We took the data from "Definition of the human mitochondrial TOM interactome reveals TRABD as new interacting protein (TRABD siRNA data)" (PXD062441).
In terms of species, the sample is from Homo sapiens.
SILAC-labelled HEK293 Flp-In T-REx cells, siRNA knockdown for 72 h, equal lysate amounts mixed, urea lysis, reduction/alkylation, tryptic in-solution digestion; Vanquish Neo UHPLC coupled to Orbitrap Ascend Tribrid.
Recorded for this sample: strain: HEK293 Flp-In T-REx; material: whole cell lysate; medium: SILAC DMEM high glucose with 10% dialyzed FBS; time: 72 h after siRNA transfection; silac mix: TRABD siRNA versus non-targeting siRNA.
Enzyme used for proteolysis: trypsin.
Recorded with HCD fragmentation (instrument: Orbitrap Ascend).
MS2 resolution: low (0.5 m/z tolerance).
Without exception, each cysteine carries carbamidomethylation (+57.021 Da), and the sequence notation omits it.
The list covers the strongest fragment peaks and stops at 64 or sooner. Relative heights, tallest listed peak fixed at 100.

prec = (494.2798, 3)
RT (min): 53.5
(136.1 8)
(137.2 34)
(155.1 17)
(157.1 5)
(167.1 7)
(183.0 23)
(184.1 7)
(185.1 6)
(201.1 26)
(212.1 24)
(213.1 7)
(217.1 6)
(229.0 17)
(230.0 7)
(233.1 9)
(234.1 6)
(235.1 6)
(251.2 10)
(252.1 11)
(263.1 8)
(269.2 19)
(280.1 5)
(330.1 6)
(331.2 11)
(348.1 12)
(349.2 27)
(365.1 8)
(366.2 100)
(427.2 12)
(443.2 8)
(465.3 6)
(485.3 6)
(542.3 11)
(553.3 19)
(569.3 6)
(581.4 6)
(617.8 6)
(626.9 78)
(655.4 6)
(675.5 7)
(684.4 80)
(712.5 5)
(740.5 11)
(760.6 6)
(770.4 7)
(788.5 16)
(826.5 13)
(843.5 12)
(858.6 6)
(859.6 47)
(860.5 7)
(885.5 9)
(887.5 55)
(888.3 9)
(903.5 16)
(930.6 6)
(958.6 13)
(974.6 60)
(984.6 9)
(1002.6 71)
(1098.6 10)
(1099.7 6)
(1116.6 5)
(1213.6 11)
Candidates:
1) LDFLR[+10.0083]PYTVPNK[+8.0142] 99%
Molecular formula: C57[13C]12H107N11[15N]6O18
Calculated mass: 1479.8205 Da
Error: -2.0 ppm
Explained intensity: 51%
Bonds covered: 9 of 11
Protein match: Proteasome subunit beta type-7 (PSMB7, Q99436)
Location: 226-237
Species: Homo sapiens
Measured neutral mass: 1479.818 Da
Residues whose order the peaks leave open: L4-R5, Y7-T8
Peak annotations: 155.1 [y1] | 269.2 [y2] | 366.2 [y3] | 465.3 [y4] | 233.1 [y4^2+] | 365.1 [y6^2+] | 826.5 [y7] | 553.3 [y9^2+] | 626.9 [y10^2+] | 684.4 [y11^2+] | 229.0 [b2] | 655.4 [b5] | 137.2 [y1-H2O] | 251.2 [y2-H2O] | 252.1 [y2-NH3] | 349.2 [y3-NH3] | 617.8 [y10-H2O^2+] | 675.5 [y11-H2O^2+] | 212.1 [b2-NH3] | 1098.6 [b9-NH3] | 201.1 [a2] | 348.1 [a3 or y3-H2O] | 136.1 [immonium Y] | 1099.7 [b9-NH3 13C]